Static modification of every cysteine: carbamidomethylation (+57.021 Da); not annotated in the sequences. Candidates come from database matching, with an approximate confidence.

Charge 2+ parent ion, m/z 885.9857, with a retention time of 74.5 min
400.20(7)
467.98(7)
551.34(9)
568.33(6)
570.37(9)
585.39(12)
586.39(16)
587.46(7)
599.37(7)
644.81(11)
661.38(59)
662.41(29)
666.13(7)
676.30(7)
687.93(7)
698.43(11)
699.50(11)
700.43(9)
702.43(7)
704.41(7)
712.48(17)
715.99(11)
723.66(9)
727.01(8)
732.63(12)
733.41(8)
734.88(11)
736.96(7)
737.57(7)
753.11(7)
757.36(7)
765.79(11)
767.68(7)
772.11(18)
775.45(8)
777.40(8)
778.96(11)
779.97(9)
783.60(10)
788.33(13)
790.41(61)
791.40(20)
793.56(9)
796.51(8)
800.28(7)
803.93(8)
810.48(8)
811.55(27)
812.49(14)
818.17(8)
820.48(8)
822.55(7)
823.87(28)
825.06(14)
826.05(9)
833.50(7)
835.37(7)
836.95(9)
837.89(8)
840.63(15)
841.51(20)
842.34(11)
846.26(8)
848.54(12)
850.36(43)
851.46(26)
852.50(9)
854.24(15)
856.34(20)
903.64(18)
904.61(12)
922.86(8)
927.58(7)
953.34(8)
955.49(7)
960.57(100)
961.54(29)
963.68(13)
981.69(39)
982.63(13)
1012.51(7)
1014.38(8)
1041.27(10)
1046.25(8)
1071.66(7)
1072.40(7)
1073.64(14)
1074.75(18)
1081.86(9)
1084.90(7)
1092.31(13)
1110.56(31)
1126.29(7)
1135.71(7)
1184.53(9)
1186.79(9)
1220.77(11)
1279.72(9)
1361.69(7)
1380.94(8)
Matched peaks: 568.33 (b6-NH3+); 585.39 (b6+); 661.38 (y5+); 662.41 (y5+ isotope); 698.43 (b7+); 790.41 (y6+); 791.40 (y6+ isotope); 793.56 (b8-H2O+); 811.55 (b8+); 812.49 (b8+ isotope); 903.64 (y7+); 904.61 (y7+ isotope); 960.57 (y8+); 961.54 (y8+ isotope); 963.68 (b10-H2O+); 981.69 (b10+); 982.63 (b10+ isotope); 1073.64 (y9+); 1110.56 (b11+); 1186.79 (y10+)
Peptide: GVAVEEILGLEPEFLR
Probability: 90%
Modifications: none
Molecular formula: C81H131N19O25
Theoretical neutral mass: 1769.9564 Da
Precursor error: +0.3 ppm
Protein's organism: Trypanosoma cruzi
Precursor neutral mass: 1769.957 Da
Residues whose order the peaks leave open: G1-E6, P12-R16

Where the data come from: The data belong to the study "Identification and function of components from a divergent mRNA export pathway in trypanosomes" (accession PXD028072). The sample was taken from Trypanosoma cruzi Dm28c. The study looks for protein interactors of the mRNA export factors TcSub2 and TceIF4AIII in Trypanosoma cruzi, to find new parts of the trypanosome mRNA maturation and export machinery. Each bait purification is paired with a wild-type control purification. The sample: strain: Dm28c; genotype: wild type. Protein digestion was performed with trypsin. Instrument used: LTQ Orbitrap XL ETD. Low-resolution MS/MS; allow 0.5 m/z on fragment masses.